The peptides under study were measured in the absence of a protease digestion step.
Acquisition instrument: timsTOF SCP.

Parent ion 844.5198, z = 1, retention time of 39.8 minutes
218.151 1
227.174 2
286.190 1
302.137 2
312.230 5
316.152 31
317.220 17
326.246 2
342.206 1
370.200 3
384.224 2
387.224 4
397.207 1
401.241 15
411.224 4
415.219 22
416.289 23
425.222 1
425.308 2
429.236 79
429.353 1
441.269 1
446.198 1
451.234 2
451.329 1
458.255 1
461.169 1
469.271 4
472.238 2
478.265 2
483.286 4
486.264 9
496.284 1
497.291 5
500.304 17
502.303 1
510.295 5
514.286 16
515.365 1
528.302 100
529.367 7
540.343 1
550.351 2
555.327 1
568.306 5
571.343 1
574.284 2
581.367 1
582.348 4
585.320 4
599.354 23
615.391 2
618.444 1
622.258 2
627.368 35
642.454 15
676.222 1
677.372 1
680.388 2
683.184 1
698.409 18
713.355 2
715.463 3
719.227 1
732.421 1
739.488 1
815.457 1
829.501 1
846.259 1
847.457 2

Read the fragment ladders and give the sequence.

The precursor, m/z 844.5198 with charge state 1+, has neutral mass 843.513 Da.

y fragments, read from the C-terminus, starting with one water and one proton (19.018):
y2 218.151: +199.133 = tentatively A + K, order unknown
y3 317.220: +99.069 = V
y4 416.289: +99.069 = V
y5 529.367: +113.078 = L/I
y6 642.454: +113.087 = L/I
Difference between MH+ and the last y ion: 202.07 = tentatively A + M, or C + V, or D + S, order unknown

Reading from the N-terminal end, the b series starts at a proton (1.007):
b 316.152: +315.145 = a gap of unknown composition
b 429.236: +113.084 = L/I
b 528.302: +99.066 = V
b 627.368: +99.066 = V
b 698.409: +71.041 = A
End of the b ladder to MH+ - H2O: 128.10 = K

From these steps alone: <202.07>LLVVAK. Any L could be I.

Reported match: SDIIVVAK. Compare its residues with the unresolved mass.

Gap 202.07 -> SD (202.059)
Its calculated mass is 843.507 Da, and the precursor gives 843.513.

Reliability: 0.99
Assignments: 218.151 [y2], 227.174 [int(II)], 312.230 [int(IVV)], 316.152 [b3], 317.220 [y3], 326.246 [int(IIV)], 342.206 [int(DII)], 401.241 [a4], 411.224 [b4-18], 416.289 [y4], 425.308 [int(IIVV)], 429.236 [b4], 441.269 [int(DIIV)], 500.304 [a5], 510.295 [b5-18], 528.302 [b5], 529.367 [y5], 627.368 [b6], 642.454 [y6], 680.388 [b7-18], 698.409 [b7]